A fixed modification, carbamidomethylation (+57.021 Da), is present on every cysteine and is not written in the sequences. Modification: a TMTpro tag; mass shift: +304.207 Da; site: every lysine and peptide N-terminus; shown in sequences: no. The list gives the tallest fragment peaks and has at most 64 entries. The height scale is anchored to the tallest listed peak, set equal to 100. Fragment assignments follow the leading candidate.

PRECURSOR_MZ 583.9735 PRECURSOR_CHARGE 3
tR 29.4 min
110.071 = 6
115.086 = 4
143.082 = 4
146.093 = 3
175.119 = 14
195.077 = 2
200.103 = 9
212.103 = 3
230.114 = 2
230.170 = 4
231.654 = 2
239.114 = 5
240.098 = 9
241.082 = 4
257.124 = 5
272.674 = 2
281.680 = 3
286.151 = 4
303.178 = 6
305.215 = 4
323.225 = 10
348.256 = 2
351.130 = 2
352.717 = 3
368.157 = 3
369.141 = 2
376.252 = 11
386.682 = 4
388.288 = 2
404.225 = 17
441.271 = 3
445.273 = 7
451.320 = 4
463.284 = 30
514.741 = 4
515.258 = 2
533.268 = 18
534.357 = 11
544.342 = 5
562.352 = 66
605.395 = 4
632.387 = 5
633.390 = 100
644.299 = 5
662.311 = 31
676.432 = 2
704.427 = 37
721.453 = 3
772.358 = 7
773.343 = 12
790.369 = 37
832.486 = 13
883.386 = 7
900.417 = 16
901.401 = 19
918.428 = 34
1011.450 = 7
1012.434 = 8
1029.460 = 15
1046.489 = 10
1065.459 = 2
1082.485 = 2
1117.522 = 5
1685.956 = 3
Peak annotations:
m/z 175.119: y1 +R
m/z 303.178: y2 +Q
m/z 404.225: y3 +T
m/z 533.268: y4 +E
m/z 662.311: y5 +E
m/z 790.369: y6 +Q
m/z 918.428: y7 +Q
m/z 1046.489: y8 +Q
m/z 1117.522: y9 +A
m/z 376.252: b1 +A
m/z 463.284: b2 +S
m/z 562.352: b3 +V
m/z 633.390: b4 +A
m/z 704.427: b5 +A
m/z 832.486: b6 +Q
m/z 286.151: y2-NH3
m/z 515.258: y4-H2O
m/z 644.299: y5-H2O
m/z 772.358: y6-H2O
m/z 773.343: y6-NH3
m/z 386.682: y6-H2O²⁺
m/z 900.417: y7-H2O
m/z 901.401: y7-NH3
m/z 1029.460: y8-NH3
m/z 514.741: y8-H2O²⁺
m/z 445.273: b2-H2O
m/z 544.342: b3-H2O
m/z 348.256: a1
m/z 534.357: a3
m/z 605.395: a4
m/z 676.432: a5
m/z 115.086: int(AA-CO)
m/z 143.082: int(AA)
m/z 200.103: int(AQ)
m/z 212.103: int(TQ-H2O)
m/z 230.114: int(TQ)
m/z 257.124: int(QQ)
m/z 305.215: intact tag
Assignment: ASVAAQQQEETQR - 99%
Molecular formula: C65[13C]7H121N21[15N]2O27
Calculated monoisotopic mass: 1748.8978 Da
Precursor mass error: +0.5 ppm
Explained intensity: 84%
From protein: RING-type E3 ubiquitin transferase (Zfp598, D3ZR64)
Protein positions: 348-360
Species: Rattus norvegicus
Measured neutral mass: 1748.899 Da

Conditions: Source species: Rattus norvegicus. Sample conditions: material: hippocampus; time: young adult (8 weeks old at start); tmt mix: ethanol gavage and water gavage rats; fraction: 12. Digestion enzyme: trypsin. What were the spectra measured on? Q Exactive HF.